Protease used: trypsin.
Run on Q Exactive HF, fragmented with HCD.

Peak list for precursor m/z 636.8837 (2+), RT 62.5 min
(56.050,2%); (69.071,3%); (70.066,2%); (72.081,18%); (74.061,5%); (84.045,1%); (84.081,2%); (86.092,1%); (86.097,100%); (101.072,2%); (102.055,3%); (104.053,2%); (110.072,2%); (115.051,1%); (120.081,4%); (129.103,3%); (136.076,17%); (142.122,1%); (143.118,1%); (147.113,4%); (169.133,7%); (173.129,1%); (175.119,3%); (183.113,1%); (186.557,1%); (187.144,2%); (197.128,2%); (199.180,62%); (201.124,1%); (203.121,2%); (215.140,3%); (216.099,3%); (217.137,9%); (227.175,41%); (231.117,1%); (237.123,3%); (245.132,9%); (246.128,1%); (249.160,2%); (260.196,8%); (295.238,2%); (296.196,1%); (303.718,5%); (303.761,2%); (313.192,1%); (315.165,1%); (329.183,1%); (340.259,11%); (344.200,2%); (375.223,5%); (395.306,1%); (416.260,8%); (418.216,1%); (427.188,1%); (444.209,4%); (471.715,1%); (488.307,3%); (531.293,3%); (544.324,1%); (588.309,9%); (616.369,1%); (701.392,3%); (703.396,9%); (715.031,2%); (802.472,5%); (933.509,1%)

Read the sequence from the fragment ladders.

The precursor is at m/z 636.8837, its charge is 2+, and its neutral mass is 1271.753 Da.

The y series goes from the C-terminus, and its starting value is water plus a proton (19.018):
y1 147.113: +128.095 = K
y2 260.196: +113.083 = L/I
y3 375.223: +115.027 = D
y4 488.307: +113.084 = L/I
y5 616.369: +128.062 = Q
y6 703.396: +87.027 = S
y7 802.472: +99.076 = V
y8 933.509: +131.037 = M
Last y ion to MH+: 339.25 = a gap, left open

b ions: N-terminus first, starting mass one proton (1.007):
b2 227.175: +226.168 = maybe L/I + L/I
b3 340.259: +113.084 = L/I

What the steps support is <gap 226.168>LMVSQLDLK; they leave the rest open. Leu and Ile weigh the same, so both are written L.

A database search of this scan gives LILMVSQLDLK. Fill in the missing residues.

226.168: LI, 226.168 by calculation
The peptide's calculated mass is 1271.752 Da.

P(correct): 0.99
Ion assignments: 86.097 is imm. L/I | 199.180 is a2 | 227.175 is b2 | 72.081 is imm. V | 340.259 is b3 | 217.137 is LM-CO internal | 245.132 is LM internal | 703.396 is y6 | 260.196 is y2 | 802.472 is y7 | 375.223 is y3 | 444.209 is SQLD internal | 147.113 is y1 | 129.103 is y1-H2O | 216.099 is SQ internal | 488.307 is y4 | 104.053 is imm. M | 101.072 is imm. Q | 84.081 is imm. K-NH3 | 344.200 is LMV internal | 203.121 is MV-CO internal | 84.045 is imm. Q-NH3 | 231.117 is MV internal | 616.369 is y5 | 315.165 is VSQ internal | 933.509 is y8 | 329.183 is SQL internal